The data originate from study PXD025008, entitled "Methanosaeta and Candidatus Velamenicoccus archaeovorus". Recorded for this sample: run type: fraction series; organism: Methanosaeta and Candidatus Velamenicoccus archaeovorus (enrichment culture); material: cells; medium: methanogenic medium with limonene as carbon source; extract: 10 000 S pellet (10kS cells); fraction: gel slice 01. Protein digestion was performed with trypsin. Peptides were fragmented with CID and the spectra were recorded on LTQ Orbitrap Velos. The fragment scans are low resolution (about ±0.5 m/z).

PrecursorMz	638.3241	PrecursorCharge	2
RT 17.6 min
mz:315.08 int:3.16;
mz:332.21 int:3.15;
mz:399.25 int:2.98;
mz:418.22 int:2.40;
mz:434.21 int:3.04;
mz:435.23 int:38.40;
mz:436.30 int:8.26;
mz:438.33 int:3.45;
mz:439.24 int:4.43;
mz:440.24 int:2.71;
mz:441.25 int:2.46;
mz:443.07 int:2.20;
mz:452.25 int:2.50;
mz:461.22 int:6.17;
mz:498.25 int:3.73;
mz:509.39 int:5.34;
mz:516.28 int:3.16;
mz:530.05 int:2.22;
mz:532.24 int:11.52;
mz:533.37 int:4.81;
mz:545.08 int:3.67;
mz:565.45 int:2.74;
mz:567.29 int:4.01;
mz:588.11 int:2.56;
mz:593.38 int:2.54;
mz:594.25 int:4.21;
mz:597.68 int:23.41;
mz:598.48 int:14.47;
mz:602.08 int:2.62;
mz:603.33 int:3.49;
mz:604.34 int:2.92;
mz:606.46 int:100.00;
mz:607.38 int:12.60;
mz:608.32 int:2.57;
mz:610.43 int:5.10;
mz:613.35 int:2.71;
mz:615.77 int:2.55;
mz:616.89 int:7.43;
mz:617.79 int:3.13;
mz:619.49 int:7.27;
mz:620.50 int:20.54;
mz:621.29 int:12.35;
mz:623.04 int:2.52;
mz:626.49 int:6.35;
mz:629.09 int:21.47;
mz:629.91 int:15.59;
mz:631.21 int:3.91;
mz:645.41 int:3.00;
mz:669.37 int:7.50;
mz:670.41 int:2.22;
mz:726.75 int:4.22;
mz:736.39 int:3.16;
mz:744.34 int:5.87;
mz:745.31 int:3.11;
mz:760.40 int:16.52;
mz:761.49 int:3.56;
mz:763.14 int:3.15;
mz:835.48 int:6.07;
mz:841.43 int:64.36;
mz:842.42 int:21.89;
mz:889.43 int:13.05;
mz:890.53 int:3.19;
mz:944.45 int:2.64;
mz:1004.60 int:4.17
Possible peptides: {"AVNRVEGDYPR": 0.95}
Chemical formula: C54H86N18O18
Explained intensity: 34%
Bonds covered: 5 of 10
Measured neutral mass: 1274.634 Da
Peak identities: [(435.23, "y3"), (736.39, "y6"), (835.48, "y7"), (669.37, "b6"), (841.43, "b8"), (1004.60, "b9"), (532.24, "y4-18"), (629.09, "precursor-18^2"), (436.30, "y3+i"), (533.37, "y4-18+i"), (670.41, "b6+i"), (842.42, "b8+i")]